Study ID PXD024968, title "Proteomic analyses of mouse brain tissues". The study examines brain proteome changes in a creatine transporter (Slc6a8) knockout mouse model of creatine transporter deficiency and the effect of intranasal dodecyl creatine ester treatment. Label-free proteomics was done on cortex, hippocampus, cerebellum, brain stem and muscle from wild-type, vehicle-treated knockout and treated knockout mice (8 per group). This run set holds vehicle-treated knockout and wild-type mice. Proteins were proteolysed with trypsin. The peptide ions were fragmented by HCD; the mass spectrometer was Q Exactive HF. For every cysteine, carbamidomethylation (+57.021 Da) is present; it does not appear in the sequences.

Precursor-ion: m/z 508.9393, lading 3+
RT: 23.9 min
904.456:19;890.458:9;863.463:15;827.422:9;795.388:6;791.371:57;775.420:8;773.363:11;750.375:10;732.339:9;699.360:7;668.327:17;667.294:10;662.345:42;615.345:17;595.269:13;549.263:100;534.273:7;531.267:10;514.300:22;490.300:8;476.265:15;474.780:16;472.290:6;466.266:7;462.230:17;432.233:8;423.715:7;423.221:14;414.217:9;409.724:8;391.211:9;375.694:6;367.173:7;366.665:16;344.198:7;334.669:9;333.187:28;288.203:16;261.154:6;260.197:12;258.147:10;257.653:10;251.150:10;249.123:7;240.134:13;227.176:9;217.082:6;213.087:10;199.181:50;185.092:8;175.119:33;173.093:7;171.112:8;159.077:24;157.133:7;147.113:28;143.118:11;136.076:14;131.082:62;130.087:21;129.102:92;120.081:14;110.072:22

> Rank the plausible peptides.
KSQKYDLLSEGTR (0.99)

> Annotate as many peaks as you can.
{"136.076": "immonium Y", "175.119": "y1", "333.187": "y3", "344.198": "b3", "367.173": "b6-17^2", "375.694": "b6^2", "423.221": "b7-18^2", "423.715": "b7-17^2", "432.233": "b7^2", "462.230": "y4", "472.290": "b4", "549.263": "y5", "662.345": "y6", "750.375": "b6", "775.420": "y7", "863.463": "b7", "890.458": "y8"}

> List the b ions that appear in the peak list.
b3, b4, b6 and b7.

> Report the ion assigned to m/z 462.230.
The ion y4 gives the peak at m/z 462.230; it corresponds to the last 4 residues (EGTR), charge 1+.